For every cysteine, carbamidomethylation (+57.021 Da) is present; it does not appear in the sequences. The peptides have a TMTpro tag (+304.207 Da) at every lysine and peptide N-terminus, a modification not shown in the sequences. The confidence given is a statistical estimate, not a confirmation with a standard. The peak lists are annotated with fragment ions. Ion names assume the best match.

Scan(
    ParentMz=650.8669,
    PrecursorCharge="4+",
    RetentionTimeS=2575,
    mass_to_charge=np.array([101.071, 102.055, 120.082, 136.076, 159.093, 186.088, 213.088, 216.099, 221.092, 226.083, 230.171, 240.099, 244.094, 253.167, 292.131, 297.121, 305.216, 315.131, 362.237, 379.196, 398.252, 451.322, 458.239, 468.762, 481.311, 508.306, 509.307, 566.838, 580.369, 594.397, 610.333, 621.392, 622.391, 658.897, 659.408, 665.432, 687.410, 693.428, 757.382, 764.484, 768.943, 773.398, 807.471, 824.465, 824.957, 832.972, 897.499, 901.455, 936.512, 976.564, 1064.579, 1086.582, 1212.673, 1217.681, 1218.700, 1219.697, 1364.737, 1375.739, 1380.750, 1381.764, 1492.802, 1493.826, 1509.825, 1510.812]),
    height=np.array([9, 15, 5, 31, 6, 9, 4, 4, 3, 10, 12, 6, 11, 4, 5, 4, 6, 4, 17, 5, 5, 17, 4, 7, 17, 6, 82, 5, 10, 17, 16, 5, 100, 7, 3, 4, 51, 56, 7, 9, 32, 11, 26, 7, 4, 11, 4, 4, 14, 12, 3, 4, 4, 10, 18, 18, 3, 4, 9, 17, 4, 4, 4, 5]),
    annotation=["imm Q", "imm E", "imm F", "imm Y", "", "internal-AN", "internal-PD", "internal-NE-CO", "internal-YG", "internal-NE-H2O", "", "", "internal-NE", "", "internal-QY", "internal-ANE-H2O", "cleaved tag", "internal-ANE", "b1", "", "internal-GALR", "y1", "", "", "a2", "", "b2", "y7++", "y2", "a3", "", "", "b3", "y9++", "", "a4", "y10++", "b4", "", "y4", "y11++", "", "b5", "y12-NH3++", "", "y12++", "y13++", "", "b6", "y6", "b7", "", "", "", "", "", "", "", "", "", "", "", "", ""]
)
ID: GFLANEQYGALRPDLAEK - confident
Mods: only the fixed ones
Molecular formula: C105[13C]14H188N26[15N]4O34
Calculated mass: 2599.4255 Da
Share of listed intensity explained: 75%
Backbone bonds with an ion: 14 of 17
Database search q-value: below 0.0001
Source protein: 5'(3')-deoxyribonucleotidase, cytosolic type (Nt5c, Q9JM14)
Residues: 45-62
Species: Mus musculus
Order not fixed by the main ion series: A10-L11, P13-D14, L15-A16

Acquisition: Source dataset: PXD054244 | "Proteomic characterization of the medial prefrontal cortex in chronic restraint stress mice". Organism of origin: Mus musculus. Experimental condition: material: medial prefrontal cortex. The digest was prepared with trypsin. Instrument | Orbitrap Fusion Lumos.